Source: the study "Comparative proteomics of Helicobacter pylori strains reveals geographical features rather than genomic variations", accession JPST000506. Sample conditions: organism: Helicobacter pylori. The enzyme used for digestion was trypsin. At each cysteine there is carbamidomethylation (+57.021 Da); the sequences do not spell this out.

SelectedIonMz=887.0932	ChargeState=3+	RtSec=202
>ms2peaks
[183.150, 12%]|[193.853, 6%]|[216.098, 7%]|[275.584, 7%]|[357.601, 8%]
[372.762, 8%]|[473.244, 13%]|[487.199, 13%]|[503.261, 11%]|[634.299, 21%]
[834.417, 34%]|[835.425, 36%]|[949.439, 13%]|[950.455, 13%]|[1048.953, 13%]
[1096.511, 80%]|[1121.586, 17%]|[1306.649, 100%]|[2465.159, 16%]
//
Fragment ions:
- y4, 503.261
- y5, 634.299
- y7, 834.417
- y8, 949.439
- y9, 1096.511
- y11, 1306.649
- int TN, 216.098
- int PIFD, 473.244
- y7 13C, 835.425
Leading candidate: ITNEM(ox)FIQMTQPIFDSLMNVDR
Reliability: 45%
Runners-up: ITNEMFIQM(ox)TQPIFDSLMNVDR 45%
Measured neutral mass: 2658.258 Da